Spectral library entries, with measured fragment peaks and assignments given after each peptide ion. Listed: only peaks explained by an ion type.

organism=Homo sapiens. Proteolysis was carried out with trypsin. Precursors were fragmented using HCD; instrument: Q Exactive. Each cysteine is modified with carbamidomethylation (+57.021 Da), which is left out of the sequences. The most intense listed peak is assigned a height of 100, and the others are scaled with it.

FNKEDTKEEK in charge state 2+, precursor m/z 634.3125
102.055: 4 (E immonium); 120.081: 86 (F immonium); 129.102: 100 (y1-H2O); 130.087: 26 (y1-NH3); 147.113: 37 (y1)
230.150: 4 (internal TK); 234.125: 4 (a2); 243.145: 12 (internal NK); 245.092: 10 (b2-NH3); 258.145: 22 (y2-H2O)
262.119: 21 (b2); 276.155: 20 (y2); 373.186: 5 (b3-NH3); 387.189: 8 (y3-H2O); 390.211: 3 (b3)
405.201: 8 (y3); 503.755: 17 (y8(2+)); 519.257: 8 (b4); 560.773: 8 (y9(2+)); 616.331: 3 (y5-H2O)
625.304: 8 (precursor-H2O(2+)); 735.331: 3 (b6); 749.366: 21 (y6); 860.393: 8 (y7-H2O); 878.412: 41 (y7)
974.452: 7 (b8-H2O); 1006.509: 24 (y8); 1121.520: 3 (b9)
Match probability: 99%

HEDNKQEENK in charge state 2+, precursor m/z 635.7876
101.071: 2 (Q immonium); 102.055: 4 (E immonium); 110.072: 100 (H immonium); 129.102: 35 (y1-H2O); 130.086: 6 (y1-NH3)
147.113: 12 (y1); 239.114: 19 (a2); 243.146: 3 (y2-H2O); 244.129: 8 (y2-NH3); 249.099: 13 (b2-H2O)
261.156: 29 (y2); 267.109: 46 (b2); 364.126: 5 (b3-H2O); 372.187: 6 (y3-H2O); 382.135: 8 (b3)
390.199: 5 (y3); 496.181: 5 (b4); 501.230: 4 (y4-H2O); 505.715: 3 (b8(2+)); 519.246: 7 (y4)
562.736: 3 (b9(2+)); 567.257: 2 (y9(2+)); 624.275: 8 (b5); 626.784: 7 (precursor-H2O(2+)); 627.274: 15 (precursor-NH3(2+))
630.276: 4 (y5-NH3); 647.299: 4 (y5); 734.323: 4 (b6-H2O); 752.335: 3 (b6); 872.414: 3 (y7-NH3)
881.371: 7 (b7); 889.437: 6 (y7); 986.464: 2 (y8-H2O); 987.432: 5 (y8-NH3); 1004.464: 20 (y8)
1010.422: 11 (b8); 1116.478: 3 (y9-NH3); 1124.460: 2 (b9); 1133.505: 13 (y9)
Match probability: 99%